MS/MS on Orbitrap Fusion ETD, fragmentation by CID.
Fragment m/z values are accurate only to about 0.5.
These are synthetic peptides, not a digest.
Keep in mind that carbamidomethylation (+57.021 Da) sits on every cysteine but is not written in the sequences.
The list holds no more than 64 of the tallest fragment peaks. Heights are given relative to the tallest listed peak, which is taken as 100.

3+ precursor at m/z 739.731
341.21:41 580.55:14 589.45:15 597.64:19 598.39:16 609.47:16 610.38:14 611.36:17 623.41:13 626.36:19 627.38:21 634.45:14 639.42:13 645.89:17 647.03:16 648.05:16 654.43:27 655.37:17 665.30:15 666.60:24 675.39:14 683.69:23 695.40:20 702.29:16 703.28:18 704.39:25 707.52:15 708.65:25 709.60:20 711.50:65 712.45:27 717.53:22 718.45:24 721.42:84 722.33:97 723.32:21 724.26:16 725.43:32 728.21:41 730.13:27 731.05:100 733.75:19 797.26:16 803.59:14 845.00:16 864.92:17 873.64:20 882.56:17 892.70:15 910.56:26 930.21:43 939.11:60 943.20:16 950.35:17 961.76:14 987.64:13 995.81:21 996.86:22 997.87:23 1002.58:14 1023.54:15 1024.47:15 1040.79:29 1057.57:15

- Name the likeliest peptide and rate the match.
  1. HSALSDADIFHLANLTGLPPK [0.99]

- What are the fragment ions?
  341.21 -> y3 | 611.36 -> b6 | 654.43 -> b12++ or y12++ | 725.43 -> y7 | 797.26 -> b8 | 803.59 -> b15++ | 882.56 -> b17++ | 910.56 -> y9 or b9 | 930.21 -> b18-H2O++ | 939.11 -> b18++ | 961.76 -> y18++ | 987.64 -> b19++ | 1023.54 -> y10 | 1040.79 -> y20++ | 1057.57 -> b10